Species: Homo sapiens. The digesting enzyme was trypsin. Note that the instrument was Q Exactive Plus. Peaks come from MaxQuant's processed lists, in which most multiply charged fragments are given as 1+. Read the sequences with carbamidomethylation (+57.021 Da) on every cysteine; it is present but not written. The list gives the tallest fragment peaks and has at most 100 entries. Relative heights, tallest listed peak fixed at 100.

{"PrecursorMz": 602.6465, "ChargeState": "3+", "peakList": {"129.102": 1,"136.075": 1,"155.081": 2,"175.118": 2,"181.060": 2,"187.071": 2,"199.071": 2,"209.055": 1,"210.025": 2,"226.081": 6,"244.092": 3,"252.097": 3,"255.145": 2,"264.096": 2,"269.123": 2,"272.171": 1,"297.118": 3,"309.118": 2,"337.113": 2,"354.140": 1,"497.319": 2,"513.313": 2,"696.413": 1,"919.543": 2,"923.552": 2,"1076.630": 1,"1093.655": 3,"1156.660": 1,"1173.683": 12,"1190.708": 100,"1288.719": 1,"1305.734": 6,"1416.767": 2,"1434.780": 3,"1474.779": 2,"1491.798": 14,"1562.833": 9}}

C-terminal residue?
R = arginine.

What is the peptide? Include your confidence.
1. ENAGEDPGLARQAPKPR: 99%

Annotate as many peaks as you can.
[(1190.708, "y11"), (1491.798, "y14"), (1173.683, "y11-NH3"), (1562.833, "y15"), (226.081, "b2-H2O"), (1305.734, "y12"), (1434.780, "y13"), (297.118, "b3-H2O"), (1093.655, "y10"), (244.092, "b2"), (497.319, "y4"), (923.552, "y8"), (255.145, "y2-NH3"), (1474.779, "y14-NH3"), (1416.767, "y13-H2O"), (187.071, "int(GE)"), (155.081, "int(PG)"), (175.118, "y1"), (696.413, "y6"), (272.171, "y2"), (1288.719, "y12-NH3"), (354.140, "b4-H2O"), (1076.630, "y10-NH3")]

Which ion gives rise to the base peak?
The annotation at m/z 1190.708 is y11, which stands for the last 11 residues (PGLARQAPKPR), charge 1+.

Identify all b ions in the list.
b2.

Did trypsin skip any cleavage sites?
1, namely after R11.